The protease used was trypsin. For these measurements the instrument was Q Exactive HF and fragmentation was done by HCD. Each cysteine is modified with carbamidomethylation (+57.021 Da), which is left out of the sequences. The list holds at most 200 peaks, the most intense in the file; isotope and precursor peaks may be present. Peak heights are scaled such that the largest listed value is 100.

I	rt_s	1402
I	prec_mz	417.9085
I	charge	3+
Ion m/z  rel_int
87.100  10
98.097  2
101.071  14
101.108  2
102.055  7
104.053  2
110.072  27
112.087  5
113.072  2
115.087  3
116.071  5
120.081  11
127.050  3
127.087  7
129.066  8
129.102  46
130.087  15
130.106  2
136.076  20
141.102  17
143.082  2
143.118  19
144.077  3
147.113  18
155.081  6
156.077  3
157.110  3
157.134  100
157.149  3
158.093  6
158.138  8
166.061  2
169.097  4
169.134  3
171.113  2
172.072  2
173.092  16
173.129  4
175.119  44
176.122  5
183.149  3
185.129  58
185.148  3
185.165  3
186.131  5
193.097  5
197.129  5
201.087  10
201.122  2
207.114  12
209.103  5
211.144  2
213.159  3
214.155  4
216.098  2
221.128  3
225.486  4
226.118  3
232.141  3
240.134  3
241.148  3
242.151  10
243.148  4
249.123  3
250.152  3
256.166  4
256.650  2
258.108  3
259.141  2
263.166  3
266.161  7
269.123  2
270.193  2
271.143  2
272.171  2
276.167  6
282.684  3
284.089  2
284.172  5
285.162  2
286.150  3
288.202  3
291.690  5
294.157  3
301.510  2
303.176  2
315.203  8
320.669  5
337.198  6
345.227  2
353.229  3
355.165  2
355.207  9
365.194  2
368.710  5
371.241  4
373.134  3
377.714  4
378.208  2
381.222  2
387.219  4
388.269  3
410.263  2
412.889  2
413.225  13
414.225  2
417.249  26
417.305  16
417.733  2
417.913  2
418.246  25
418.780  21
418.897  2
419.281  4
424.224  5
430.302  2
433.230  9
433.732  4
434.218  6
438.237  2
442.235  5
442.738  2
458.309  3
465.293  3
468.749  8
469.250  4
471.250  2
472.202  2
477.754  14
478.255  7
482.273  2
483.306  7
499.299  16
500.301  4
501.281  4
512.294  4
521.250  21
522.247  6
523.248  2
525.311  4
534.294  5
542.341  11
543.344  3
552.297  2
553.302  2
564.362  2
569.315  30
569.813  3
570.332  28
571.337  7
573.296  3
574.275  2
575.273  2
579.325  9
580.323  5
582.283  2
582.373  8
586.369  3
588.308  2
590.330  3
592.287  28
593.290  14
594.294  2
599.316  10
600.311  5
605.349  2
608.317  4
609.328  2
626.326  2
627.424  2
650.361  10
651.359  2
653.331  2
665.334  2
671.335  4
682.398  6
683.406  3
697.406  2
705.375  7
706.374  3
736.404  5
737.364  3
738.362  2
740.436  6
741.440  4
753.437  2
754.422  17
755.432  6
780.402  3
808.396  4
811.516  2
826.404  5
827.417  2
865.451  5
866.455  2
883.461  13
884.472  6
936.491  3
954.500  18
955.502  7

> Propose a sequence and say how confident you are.
LAIAEGDVKAHK
ID confidence: 0.99

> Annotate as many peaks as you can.
y_1 = 147.113; y_2 = 284.172; y_3 = 355.207; y_4 = 483.306; y_5 = 582.373; y_5++ = 291.690; y_6 = 697.406; y_7 = 754.422; y_7++ = 377.714; y_8 = 883.461; y_8++ = 442.235; y_9 = 954.500; y_9++ = 477.754; y_10++ = 534.294; b_2 = 185.129; y_1-H2O = 129.102; y_1-NH3 = 130.087; y_2-H2O = 266.161; y_3-H2O = 337.198; y_4-H2O = 465.293; y_7-H2O = 736.404; y_7-H2O++ = 368.710; y_8-H2O = 865.451; y_8-H2O++ = 433.230; y_9-H2O = 936.491; y_9-H2O++ = 468.749; a_2 = 157.134; internal-AIA = 256.166; internal-AEG = 258.108; internal-AEGD = 373.134; imm(K) = 101.108; imm(E) = 102.055; imm(H) = 110.072; y_1-H2O isotope = 130.106; a_2 isotope = 158.138; b_2 isotope = 186.131; y_8-H2O++ isotope = 433.732; y_8++ isotope = 442.738; y_9-H2O++ isotope = 469.250; y_9++ isotope = 478.255; y_7 isotope = 755.432; y_8-H2O isotope = 866.455; y_8 isotope = 884.472; y_9 isotope = 955.502

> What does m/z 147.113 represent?
The peak at m/z 147.113 is the ion y_1, which here means the last residue (K), charge 1+.

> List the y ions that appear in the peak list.
y1, y2, y3, y4, y5, y6, y7, y8, y9 and y10.

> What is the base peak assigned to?
The peak at m/z 157.134 is assigned to a_2, which represents the first 2 residues (LA), charge 1+, minus CO.

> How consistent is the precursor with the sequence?
Calculated m/z 417.9067 implies an error of +4.3 ppm.